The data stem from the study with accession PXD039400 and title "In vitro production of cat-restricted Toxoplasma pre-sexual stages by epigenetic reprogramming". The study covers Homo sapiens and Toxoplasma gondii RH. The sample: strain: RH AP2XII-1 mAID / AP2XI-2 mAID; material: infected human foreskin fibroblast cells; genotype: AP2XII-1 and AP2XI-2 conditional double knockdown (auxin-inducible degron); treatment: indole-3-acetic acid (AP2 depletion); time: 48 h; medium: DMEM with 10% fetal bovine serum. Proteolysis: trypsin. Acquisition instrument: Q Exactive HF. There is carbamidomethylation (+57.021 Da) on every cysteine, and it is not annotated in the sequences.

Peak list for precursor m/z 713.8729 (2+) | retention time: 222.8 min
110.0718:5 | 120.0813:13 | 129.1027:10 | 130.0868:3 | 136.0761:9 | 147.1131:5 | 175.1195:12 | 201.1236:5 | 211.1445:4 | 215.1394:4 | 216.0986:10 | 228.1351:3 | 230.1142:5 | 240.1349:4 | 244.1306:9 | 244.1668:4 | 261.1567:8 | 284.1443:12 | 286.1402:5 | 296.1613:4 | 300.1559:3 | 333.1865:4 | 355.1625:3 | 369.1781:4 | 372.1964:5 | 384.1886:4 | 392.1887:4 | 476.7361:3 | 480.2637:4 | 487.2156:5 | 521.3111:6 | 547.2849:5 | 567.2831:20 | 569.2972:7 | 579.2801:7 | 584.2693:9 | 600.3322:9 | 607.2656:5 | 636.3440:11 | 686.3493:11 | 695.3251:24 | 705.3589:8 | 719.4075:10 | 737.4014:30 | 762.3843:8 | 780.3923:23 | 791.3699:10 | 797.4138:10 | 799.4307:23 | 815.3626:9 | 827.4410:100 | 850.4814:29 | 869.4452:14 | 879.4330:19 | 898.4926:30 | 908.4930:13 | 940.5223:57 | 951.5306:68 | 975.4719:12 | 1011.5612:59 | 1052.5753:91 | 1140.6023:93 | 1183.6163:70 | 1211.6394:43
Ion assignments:
ion	m/z
y1 +R	175.1195
y3 +SA	333.1865
y4 +F	480.2637
y5 +S	567.2831
y7 +LF	827.4410
y8 +L	940.5223
y9 +A	1011.5612
y10 +E	1140.6023
y11 +A	1211.6394
b2 +NT	216.0986
b5 +AEA	487.2156
precursor-17^2	705.3589
immonium F	120.0813
Interpretation: NTAEALLFSFSAR
Certainty: confident
Modifications: none
Calculated monoisotopic mass: 1425.7252 Da
Explained intensity: 38%
Neutral mass: 1425.731 Da
Residues the ladder does not order: N1-T2, L7-F8, S11-A12